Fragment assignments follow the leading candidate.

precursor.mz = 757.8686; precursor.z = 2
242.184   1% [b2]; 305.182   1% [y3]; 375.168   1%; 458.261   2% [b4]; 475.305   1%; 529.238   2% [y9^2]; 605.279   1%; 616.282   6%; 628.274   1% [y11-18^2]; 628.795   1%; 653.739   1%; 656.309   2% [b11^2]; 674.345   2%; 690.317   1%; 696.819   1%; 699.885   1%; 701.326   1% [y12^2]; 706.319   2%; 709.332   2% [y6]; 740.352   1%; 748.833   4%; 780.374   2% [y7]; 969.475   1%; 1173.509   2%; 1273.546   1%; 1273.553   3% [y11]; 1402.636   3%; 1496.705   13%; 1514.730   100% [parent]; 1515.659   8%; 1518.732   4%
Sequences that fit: {"LKTDNYAMC[+57.0215]LTGK": "90%"}
Modifications: carbamidomethylation on C9
Molecular formula: C64H107N17O21S2
Theoretical neutral mass: 1513.7269 Da
Matched intensity: 68%
Bond coverage: 7 of 12
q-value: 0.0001
Organism: Akkermansia muciniphila
Precursor neutral mass: 1513.723 Da
Residues whose order the peaks leave open: T3-D4, N5-Y6, M8-L10, G12-K13

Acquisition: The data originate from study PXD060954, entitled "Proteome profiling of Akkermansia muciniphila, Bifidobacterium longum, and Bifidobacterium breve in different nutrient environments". This one is from Akkermansia muciniphila ATCC BAA-835. The sample: strain: ATCC BAA-835; treatment: monoculture; medium: BHI base medium; material: cell pellet; time: 24 h. Protein cleavage by trypsin. The measurements were made on timsTOF Pro.